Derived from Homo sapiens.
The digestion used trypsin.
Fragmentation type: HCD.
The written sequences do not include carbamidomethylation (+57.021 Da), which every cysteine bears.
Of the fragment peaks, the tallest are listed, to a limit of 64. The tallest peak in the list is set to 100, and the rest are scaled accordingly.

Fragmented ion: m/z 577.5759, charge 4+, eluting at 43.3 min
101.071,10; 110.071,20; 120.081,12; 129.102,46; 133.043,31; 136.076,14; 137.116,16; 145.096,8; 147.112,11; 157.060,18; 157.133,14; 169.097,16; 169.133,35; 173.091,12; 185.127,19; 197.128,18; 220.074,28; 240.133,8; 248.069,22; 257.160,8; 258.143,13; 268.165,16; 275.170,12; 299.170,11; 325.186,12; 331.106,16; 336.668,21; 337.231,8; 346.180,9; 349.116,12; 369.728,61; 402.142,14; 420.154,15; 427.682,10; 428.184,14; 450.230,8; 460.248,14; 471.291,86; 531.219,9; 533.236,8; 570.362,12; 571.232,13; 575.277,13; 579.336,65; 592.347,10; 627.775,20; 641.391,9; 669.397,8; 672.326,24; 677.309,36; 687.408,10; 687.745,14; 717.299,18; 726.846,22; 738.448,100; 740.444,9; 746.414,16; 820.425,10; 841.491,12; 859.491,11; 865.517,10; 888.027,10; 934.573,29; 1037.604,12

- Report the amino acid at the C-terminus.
  That is lysine (K).

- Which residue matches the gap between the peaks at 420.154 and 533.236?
  The spacing of 113.082 matches leucine or isoleucine (L/I), whose residue mass is 113.084.

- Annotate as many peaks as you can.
  101.07 -> imm Q; 129.10 -> y1-H2O; 133.04 -> a1; 145.10 -> int(TA-CO); 147.11 -> y1; 157.13 -> int(AI-CO); 169.10 -> int(PA); 169.13 -> int(PV-CO); 173.09 -> int(TA); 185.13 -> int(AI); 197.13 -> int(PV); 220.07 -> a2; 248.07 -> b2; 257.16 -> y2-H2O; 258.14 -> y2-NH3; 268.17 -> int(VPA); 275.17 -> y2; 325.19 -> int(PVQ); 331.11 -> b3-H2O; 349.12 -> b3; 369.73 -> y7^2; 402.14 -> b4-H2O; 420.15 -> b4; 471.29 -> y4; 533.24 -> b5; 570.36 -> y5; 592.35 -> int(PAVPVQ); 641.39 -> y6; 687.41 -> y20^3; 687.75 -> y20^3 iso1; 738.45 -> y7; 888.03 -> y17^2; 934.57 -> y9

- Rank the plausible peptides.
  1. CSTAIATGLKNQKPVPAVPVQK, probability 99%

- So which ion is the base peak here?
  At m/z 738.448 the ion is y7, which denotes the last 7 residues (PAVPVQK), charge 1+.

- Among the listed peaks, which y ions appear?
  y1, y2, y4, y5, y6, y7, y9, y17 and y20.

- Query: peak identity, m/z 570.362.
  The identity of the m/z 570.362 peak is y5: the last 5 residues (VPVQK), charge 1+.